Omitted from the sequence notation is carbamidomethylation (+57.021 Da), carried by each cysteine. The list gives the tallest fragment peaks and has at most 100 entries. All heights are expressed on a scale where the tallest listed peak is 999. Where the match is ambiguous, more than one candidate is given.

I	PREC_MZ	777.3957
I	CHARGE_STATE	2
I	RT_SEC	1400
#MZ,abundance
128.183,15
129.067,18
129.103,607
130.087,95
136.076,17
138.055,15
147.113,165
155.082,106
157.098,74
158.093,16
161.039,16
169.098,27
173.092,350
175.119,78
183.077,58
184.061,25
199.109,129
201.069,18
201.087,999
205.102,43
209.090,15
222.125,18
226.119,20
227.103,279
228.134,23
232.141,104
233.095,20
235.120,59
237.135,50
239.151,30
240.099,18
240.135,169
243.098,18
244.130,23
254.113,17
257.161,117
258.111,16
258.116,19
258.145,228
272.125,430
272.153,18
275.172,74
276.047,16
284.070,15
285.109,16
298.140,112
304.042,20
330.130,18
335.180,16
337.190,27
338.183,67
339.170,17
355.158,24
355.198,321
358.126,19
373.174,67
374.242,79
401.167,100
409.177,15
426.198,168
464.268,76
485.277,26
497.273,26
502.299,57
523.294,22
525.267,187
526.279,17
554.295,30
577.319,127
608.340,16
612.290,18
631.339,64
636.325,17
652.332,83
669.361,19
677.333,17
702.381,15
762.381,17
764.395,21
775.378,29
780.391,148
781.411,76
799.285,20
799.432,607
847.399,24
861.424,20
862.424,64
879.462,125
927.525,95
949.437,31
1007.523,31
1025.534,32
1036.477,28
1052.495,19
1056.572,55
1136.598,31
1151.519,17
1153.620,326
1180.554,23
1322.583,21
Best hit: AEAEPEKPAEQVQK (confidence 99%)
Modifications: none
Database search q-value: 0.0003
Protein match: GerMN domain-containing protein (TDE_2081, Q73KY6)
Peak annotations: 201.087 is b2, 129.103 is y1-H2O, 799.432 is y7, 272.125 is b3, 173.092 is a2, 1153.620 is y10, 355.198 is PEK internal, 227.103 is EP internal, 258.145 is y2-NH3, 525.267 is PAEQV internal, 426.198 is PAEQ internal, 147.113 is y1, 199.109 is EP-CO internal, 577.319 is y10²⁺, 257.161 is y2-H2O, 298.140 is AEP internal, 401.167 is b4, 130.087 is y1-NH3, 927.525 is y8, 652.332 is PEKPAE internal, 374.242 is y3, 464.268 is y8²⁺, 781.411 is y7-H2O, 275.172 is y2, 373.174 is a4, 631.339 is y5, 183.077 is b2-H2O, 502.299 is y4, 1056.572 is y9, 1136.598 is y10-NH3, 337.190 is PEK-H2O internal, 169.098 is PA internal, 485.277 is y4-NH3, 1180.554 is b11, 228.134 is QV internal, 244.130 is a3, 1052.495 is b10, 330.130 is EAE internal, 240.099 is EQ-H2O internal, 254.113 is b3-H2O, 258.111 is EQ internal, 702.381 is y6, 209.090 is EP-H2O internal

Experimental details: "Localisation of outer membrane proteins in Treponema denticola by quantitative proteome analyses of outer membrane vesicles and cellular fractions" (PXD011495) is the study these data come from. Sampled organism(s): Treponema denticola ATCC 35405. Sample details: strain: ATCC 35405. Proteins were subjected to digestion with trypsin. The instrument was Q Exactive, and the fragmentation method was HCD.